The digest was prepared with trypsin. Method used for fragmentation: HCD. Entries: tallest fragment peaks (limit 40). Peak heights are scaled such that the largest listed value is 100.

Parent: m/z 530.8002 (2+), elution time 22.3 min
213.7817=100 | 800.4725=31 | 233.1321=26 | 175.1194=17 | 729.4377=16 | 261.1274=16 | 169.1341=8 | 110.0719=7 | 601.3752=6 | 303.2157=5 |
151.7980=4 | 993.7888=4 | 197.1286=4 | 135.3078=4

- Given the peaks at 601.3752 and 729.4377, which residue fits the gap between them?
  The separation is 128.0625, consistent with glutamine (Q) at residue mass 128.0586.

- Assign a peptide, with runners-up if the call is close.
  M(ox)LAQQAVKR
How sure: 0.99

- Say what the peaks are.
  175.1194 y1+ | 303.2157 y2+ | 601.3752 y5+ | 729.4377 y6+ | 800.4725 y7+ | 261.1274 b2+ | 197.1286 b2-CH4SO+ | 233.1321 a2+

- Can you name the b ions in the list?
  b2.

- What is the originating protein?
  Dolichyl-diphosphooligosaccharide--protein glycosyltransferase subunit 2 (RPN2, P04844, Homo sapiens), residues 620 to 628.